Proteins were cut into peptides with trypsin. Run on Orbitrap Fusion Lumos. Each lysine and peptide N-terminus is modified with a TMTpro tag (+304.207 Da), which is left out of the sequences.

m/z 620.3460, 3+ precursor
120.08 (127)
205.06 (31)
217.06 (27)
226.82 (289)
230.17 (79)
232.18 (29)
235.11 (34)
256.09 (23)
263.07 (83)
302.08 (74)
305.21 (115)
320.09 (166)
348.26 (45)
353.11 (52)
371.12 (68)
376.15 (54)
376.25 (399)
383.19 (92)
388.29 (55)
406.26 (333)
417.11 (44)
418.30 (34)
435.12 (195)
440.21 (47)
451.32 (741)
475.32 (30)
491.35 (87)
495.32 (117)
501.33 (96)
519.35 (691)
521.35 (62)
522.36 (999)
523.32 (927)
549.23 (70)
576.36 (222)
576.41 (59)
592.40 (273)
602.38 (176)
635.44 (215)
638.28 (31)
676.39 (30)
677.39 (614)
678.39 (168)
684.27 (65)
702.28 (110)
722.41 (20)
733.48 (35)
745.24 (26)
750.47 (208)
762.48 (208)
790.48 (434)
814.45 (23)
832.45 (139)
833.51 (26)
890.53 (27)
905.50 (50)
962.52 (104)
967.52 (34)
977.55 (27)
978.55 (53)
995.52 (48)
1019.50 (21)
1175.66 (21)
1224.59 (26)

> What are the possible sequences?
AFPGLN[+0.9840]GM[+15.9949]DLAK
Reliability: 0.99
Close rivals: none in contention

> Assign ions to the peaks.
522.36 [y2+]; 523.32 [b2+]; 451.32 [y1+]; 677.39 [b4+]; 790.48 [b5+]; 376.25 [b1+]; 635.44 [y3+]; 762.48 [a5+]; 750.47 [y4+]; 435.12 [internal N[+0.9840]GM[+15.9949]D]; 320.09 [internal N[+0.9840]GM[+15.9949]]; 120.08 [Imm-F]; 495.32 [a2+]; 305.21 [whole tag]; 962.52 [b7+]; 383.19 [internal PGLN[+0.9840]]; 263.07 [internal M[+15.9949]D]; 376.15 [internal M[+15.9949]DL]; 905.50 [b6+]; 440.21 [internal PGLN[+0.9840]G]; 348.26 [a1+]; 205.06 [internal GM[+15.9949]]; 1224.59 [b9+]; 833.51 [y5-CH4SO+]; 1175.66 [y9-CH4SO+]

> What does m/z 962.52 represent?
m/z 962.52 corresponds to b7+, i.e. the first 7 residues (AFPGLNG), charge 1+.

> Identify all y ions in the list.
y1, y2, y3 and y4.

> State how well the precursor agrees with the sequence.
Expected m/z 620.3458; deviation +0.3 ppm.